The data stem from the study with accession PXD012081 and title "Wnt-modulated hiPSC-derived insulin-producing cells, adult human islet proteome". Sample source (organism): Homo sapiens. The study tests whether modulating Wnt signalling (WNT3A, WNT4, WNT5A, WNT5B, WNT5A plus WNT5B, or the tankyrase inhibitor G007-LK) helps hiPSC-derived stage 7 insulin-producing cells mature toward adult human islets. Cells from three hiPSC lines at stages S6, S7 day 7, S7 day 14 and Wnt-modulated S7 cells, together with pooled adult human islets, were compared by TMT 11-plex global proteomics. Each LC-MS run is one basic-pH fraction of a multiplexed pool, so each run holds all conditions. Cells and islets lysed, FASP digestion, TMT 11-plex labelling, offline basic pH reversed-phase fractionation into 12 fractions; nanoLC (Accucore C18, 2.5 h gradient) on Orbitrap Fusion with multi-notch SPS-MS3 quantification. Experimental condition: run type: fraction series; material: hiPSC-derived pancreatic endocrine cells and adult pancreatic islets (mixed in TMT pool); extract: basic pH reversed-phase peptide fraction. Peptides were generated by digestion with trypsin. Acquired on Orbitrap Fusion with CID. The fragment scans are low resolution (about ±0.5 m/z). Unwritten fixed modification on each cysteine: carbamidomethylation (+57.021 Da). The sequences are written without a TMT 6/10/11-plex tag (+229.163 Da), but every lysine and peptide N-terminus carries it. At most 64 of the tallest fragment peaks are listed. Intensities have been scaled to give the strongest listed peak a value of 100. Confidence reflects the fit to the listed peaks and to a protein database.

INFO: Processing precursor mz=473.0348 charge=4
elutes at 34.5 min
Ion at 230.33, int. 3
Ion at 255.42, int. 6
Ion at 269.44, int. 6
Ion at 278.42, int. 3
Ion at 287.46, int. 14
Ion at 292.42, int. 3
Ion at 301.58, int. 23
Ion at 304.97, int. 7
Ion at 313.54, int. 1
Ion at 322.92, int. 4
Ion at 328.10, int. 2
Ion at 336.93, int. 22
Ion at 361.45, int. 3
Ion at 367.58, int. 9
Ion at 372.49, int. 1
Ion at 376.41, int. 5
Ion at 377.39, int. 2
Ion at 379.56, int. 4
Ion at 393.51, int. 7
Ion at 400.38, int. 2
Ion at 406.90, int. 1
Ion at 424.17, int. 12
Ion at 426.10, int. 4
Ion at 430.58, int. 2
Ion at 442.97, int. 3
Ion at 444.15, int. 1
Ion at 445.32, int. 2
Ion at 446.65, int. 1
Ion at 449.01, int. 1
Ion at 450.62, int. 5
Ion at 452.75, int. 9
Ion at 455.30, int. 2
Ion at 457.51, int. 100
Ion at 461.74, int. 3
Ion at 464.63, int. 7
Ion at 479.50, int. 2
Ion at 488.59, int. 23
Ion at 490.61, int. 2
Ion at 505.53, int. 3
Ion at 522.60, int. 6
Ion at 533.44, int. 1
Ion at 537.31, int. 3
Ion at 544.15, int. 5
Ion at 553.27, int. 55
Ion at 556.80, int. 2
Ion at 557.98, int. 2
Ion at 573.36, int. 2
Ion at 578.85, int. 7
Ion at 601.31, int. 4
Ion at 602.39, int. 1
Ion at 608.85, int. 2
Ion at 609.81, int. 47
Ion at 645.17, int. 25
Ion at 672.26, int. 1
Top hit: M[Oxidation]SHALEEIKK, 0.99
Modifications: oxidation on M1; Chemical formula: C75[13C]12H148N17[15N]3O23S; Error: +2.1 ppm; Bond coverage: 7 of 9; Species: Homo sapiens; Neutral mass: 1888.110 Da; Order taken from the database: M1-H3
Matched peaks: b3^2 301.58, b4^2 336.93, y2^2 367.58, y1 376.41, b5^2 393.51, y3^2 424.17, b6^2 457.51, y4^2 488.59, b7^2 522.60, y5^2 553.27, b3 601.31, b3+i 602.39, y6^2 609.81, y7^2 645.17